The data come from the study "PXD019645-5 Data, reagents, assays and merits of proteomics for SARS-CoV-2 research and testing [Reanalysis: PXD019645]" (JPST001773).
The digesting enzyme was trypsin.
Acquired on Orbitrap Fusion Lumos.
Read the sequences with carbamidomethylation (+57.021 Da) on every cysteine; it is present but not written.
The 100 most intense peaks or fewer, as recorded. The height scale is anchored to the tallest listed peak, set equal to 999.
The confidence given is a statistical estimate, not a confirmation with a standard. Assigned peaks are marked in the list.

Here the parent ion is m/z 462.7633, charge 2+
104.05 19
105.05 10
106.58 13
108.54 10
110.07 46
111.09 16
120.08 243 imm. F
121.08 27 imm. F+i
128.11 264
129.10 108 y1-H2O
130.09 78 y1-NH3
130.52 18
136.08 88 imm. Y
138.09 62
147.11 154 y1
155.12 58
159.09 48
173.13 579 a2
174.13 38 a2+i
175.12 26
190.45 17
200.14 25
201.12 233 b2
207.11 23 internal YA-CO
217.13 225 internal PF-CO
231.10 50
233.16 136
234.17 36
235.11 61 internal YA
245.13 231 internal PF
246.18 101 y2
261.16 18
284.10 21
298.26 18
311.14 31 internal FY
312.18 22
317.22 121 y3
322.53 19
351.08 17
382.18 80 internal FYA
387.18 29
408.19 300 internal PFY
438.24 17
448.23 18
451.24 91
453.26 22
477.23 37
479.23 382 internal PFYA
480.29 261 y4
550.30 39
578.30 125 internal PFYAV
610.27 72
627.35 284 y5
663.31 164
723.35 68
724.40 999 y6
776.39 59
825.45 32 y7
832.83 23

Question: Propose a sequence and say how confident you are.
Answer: VTPFYAVK
Confidence in the match: 99%
Other possibilities: nothing close